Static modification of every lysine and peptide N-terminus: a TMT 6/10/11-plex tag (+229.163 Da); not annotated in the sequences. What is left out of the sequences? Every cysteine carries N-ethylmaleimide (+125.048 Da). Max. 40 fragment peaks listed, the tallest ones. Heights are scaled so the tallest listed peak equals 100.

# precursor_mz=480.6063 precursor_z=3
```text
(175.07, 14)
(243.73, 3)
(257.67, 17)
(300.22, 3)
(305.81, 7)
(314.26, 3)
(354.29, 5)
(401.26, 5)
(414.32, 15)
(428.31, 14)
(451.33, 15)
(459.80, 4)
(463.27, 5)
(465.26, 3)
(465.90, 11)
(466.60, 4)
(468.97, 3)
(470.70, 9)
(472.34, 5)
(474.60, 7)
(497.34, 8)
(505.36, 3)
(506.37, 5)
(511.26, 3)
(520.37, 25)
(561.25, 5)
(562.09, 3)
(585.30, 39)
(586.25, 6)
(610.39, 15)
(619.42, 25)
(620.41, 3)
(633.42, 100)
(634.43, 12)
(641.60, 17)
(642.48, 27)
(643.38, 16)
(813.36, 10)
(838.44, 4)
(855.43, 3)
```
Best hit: QRLPMPSPER
Conf.: near certain, 99%
Elemental formula: C59[13C]4H107N18[15N]O17S; Monoisotopic mass: 1438.7918 Da; Mass error: +3.7 ppm; Intensity explained: 54%; Bonds covered: 5 of 9; Taxon: Mus musculus; Measured neutral mass: 1438.797 Da; Order not fixed by the main ion series: Q1-R2, P4-M5, P6-S7, P8-E9
Assigned peaks: 175.07: y1, 401.26: y3, 585.30: y5, 813.36: y7, 257.67: b2++, 314.26: b3++, 855.43: b5, 428.31: b5++, 520.37: b7++, 633.42: b9++, 497.34: b2-NH3, 610.39: b3-NH3, 838.44: b5-NH3, 586.25: y5 isotope

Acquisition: The sample material stems from Mus musculus. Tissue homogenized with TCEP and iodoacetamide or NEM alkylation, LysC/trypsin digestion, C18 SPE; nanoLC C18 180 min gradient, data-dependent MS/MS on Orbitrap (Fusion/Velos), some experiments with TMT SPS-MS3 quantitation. The proteins were cleaved with trypsin. Which instrument and fragmentation? LTQ Orbitrap Velos and CID. Expect fragment mass errors of up to 0.5 m/z.